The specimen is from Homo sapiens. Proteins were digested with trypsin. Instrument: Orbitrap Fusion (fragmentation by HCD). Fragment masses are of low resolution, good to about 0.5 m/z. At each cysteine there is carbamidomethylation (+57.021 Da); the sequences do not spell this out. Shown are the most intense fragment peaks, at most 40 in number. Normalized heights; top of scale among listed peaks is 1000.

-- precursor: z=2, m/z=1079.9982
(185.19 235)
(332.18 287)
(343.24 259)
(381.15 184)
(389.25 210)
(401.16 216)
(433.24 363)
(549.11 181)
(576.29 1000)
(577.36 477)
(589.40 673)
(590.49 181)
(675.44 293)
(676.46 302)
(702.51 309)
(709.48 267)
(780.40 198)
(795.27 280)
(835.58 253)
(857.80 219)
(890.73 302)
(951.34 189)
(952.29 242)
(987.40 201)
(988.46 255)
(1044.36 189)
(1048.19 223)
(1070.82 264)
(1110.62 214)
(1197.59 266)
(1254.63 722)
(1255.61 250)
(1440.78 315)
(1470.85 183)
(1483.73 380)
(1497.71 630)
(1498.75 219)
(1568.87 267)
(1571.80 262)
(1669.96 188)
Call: LDCTTAGWGSCTFIGVAAGSK
Match probability: 99%
Other candidates: none
Share of listed intensity explained: 44%
Backbone bonds with an ion: 11 of 20
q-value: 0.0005
Protein's organism: Homo sapiens
Neutral mass: 2157.982 Da
Peptide ends: one end was not made by the enzyme
Ion assignments:
(185.19 235) ?
(332.18 287) ?
(343.24 259) ?
(381.15 184) ?
(389.25 210) b3+
(401.16 216) ?
(433.24 363) y5+
(549.11 181) ?
(576.29 1000) ?
(577.36 477) ?
(589.40 673) y7+
(590.49 181) y7+ M+1
(675.44 293) ?
(676.46 302) ?
(702.51 309) y8+
(709.48 267) ?
(780.40 198) ?
(795.27 280) ?
(835.58 253) y17++
(857.80 219) ?
(890.73 302) ?
(951.34 189) ?
(952.29 242) ?
(987.40 201) ?
(988.46 255) ?
(1044.36 189) ?
(1048.19 223) ?
(1070.82 264) parent-H2O++
(1110.62 214) y11+
(1197.59 266) y12+
(1254.63 722) y13+
(1255.61 250) y13+ M+1
(1440.78 315) y14+
(1470.85 183) ?
(1483.73 380) ?
(1497.71 630) y15+
(1498.75 219) y15+ M+1
(1568.87 267) y16+
(1571.80 262) ?
(1669.96 188) y17+